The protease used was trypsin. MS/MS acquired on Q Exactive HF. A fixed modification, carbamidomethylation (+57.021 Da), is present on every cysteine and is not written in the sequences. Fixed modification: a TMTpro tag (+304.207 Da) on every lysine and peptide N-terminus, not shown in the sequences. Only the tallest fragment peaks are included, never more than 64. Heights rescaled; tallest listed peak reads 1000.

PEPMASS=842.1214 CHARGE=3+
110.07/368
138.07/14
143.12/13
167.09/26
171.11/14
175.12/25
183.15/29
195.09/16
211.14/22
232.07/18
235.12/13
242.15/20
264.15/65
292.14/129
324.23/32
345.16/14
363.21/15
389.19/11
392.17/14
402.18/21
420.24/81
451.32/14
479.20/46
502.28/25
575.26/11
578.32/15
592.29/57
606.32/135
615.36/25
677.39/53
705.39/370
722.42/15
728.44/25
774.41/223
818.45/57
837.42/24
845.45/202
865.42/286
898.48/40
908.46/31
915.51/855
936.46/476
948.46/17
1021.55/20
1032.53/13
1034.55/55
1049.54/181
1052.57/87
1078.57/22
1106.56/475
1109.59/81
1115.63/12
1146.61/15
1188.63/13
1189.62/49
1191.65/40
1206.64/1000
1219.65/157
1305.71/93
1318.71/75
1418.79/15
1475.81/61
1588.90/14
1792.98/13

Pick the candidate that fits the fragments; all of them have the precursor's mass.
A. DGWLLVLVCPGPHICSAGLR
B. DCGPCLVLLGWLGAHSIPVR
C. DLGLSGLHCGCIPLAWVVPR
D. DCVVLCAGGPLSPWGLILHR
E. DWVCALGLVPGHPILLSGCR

The peptide is DWVCALGLVPGHPILLSGCR (E). Looking at matched b and y ions, we get 2 for A, 2 for B, 2 for C, 2 for D and 22 for E.

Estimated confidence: 99%
Annotated peaks: 110.07 immonium H, 143.12 internal LG-CO, 167.09 internal GH-CO, 171.11 internal LG, 175.12 y1, 183.15 internal PI-CO, 195.09 internal GH, 211.14 internal PI, 232.07 internal CA, 235.12 internal HP, 242.15 internal ALG, 292.14 internal PGH, 324.23 internal PIL, 345.16 internal CAL, 389.19 internal PGHP, 392.17 y3, 402.18 internal CALG, 420.24 b1, 479.20 y4, 502.28 internal PGHPI, 575.26 y5-NH3, 578.32 a2, 592.29 y5, 606.32 b2, 615.36 internal PGHPIL, 677.39 a3, 705.39 b3, 818.45 y7, 837.42 a4, 865.42 b4, 898.48 y8-NH3, 908.46 a5, 915.51 y8, 936.46 b5, 1021.55 a6, 1034.55 y9-H2O, 1049.54 b6, 1052.57 y9, 1078.57 a7, 1106.56 b7, 1109.59 y10, 1188.63 y11-H2O, 1189.62 y11-NH3, 1191.65 a8, 1206.64 y11, 1219.65 b8, 1305.71 y12, 1318.71 b9, 1418.79 y13, 1475.81 y14, 1588.90 y15